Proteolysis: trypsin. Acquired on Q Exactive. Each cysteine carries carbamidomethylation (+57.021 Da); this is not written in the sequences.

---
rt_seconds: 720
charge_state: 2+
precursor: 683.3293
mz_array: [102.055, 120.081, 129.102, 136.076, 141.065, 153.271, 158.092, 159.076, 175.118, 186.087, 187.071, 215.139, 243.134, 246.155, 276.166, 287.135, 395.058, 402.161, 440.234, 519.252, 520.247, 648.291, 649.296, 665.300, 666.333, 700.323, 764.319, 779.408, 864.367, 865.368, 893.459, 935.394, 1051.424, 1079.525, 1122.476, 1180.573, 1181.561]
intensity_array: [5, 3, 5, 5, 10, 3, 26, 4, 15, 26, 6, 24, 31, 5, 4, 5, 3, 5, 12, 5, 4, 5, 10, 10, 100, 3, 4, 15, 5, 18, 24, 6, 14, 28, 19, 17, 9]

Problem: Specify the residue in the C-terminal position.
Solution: Arginine, written R.

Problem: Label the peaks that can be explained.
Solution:
666.333 → y6
1079.525 → y10
158.092 → a2
186.087 → b2
893.459 → y8
1180.573 → y11
779.408 → y7
175.118 → y1
440.234 → y4
649.296 → y6-NH3
141.065 → internal TG-H2O
187.071 → internal GE
287.135 → b3
246.155 → y2
402.161 → internal TGEN
102.055 → E immonium
159.076 → internal TG
700.323 → b7

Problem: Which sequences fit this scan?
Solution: NATGENLPEGHAR
Est. probability: 0.99

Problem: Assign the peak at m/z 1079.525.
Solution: m/z 1079.525 is due to y10, that is, the last 10 residues (GENLPEGHAR), charge 1+.